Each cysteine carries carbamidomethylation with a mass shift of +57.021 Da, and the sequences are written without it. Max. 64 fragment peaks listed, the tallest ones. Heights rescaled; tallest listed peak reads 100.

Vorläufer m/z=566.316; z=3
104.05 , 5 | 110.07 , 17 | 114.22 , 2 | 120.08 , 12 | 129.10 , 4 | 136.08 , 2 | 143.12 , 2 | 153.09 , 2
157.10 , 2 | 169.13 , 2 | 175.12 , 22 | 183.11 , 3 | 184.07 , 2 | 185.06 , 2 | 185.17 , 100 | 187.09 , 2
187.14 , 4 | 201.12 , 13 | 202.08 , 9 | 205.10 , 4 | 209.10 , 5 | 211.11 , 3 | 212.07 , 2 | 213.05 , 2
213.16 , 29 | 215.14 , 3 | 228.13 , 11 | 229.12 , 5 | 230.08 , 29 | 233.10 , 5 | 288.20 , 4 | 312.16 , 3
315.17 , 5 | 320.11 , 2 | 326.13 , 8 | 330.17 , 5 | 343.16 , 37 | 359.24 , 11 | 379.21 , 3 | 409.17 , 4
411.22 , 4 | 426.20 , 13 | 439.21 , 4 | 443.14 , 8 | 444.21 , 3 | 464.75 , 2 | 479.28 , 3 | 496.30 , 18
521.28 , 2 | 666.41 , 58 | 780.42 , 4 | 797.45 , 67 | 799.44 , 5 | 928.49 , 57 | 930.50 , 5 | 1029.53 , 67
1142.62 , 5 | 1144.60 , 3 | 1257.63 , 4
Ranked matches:
1) LVINDLTMMGLHALR (0.99)
Molecular formula: C74H129N21O20S2; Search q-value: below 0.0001; Source protein: Transcription termination factor Rho (rho, A0A0B7H1W5); Protein positions: 107-121; Residues the ladder does not order: L1-V2, I3-D5, G10-L11
Labelled peaks:
104.05	immonium M
110.07	immonium H
175.12	y1+
185.17	a2+
187.14	internal LT-CO
201.12	internal DL-CO
202.08	internal ND-CO
205.10	internal TM-CO
209.10	internal HA
213.16	b2+
215.14	internal LT
228.13	internal IN
229.12	internal DL
230.08	internal ND
233.10	internal TM
288.20	y2+
312.16	internal DLT-H2O
330.17	internal DLT
343.16	internal IND
359.24	y3+
379.21	internal GLHA
444.21	internal NDLT
464.75	y8++
479.28	y4-NH3+
496.30	y4+
666.41	y6+
780.42	y7-NH3+
797.45	y7+
928.49	y8+
1029.53	y9+
1142.62	y10+

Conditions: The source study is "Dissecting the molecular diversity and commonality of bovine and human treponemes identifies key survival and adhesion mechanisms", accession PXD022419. Experimental condition: material: cell pellet. The proteins underwent trypsin digestion. Mass spectrometer: Q Exactive.